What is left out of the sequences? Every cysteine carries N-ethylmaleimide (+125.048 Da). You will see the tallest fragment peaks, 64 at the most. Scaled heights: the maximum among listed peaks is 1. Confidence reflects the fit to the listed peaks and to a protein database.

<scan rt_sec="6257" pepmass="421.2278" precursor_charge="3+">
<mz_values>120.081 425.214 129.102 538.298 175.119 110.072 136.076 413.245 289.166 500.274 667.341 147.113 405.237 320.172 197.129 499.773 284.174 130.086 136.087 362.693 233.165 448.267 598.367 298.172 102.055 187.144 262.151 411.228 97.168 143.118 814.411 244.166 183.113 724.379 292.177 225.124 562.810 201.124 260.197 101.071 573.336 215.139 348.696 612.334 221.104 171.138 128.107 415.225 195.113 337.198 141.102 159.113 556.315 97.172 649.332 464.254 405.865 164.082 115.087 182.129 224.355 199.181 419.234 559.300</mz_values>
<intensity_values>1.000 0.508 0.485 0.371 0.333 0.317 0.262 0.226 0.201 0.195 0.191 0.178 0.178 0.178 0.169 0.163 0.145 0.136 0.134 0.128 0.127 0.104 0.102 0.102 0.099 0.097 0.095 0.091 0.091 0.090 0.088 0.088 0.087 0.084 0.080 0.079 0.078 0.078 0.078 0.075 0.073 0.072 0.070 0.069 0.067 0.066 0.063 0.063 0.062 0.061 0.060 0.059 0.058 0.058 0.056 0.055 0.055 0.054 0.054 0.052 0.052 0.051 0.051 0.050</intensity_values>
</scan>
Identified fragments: 175.119 y(1), 262.151 y(2), 425.214 y(3), 538.298 y(4), 667.341 y(5), 814.411 y(6), 164.082 b(1), 221.104 b(2), 320.172 b(3), 448.267 b(4), 298.172 b(5)^2+, 724.379 b(6), 362.693 b(6)^2+, 419.234 b(7)^2+, 649.332 y(5)-18, 289.166 b(5)-18^2+, 136.087 a(1), 292.177 a(3), 415.225 precursor-18^3+, 102.055 imm E, 110.072 imm H, 120.081 imm F, 136.076 imm Y
Ranking:
- [Delta:H(2)C(2)]-HGVKFEIYSR, probability 0.80
Measured neutral mass: 1260.662 Da

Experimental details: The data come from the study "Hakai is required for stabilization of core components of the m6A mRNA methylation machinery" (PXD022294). The sample under study is from Drosophila melanogaster. Sample conditions: strain: S2R+; material: cells; genotype: control knockdown (lacZ dsRNA). The protease here was trypsin. MS2 spectra: HCD, acquired on Q Exactive Plus.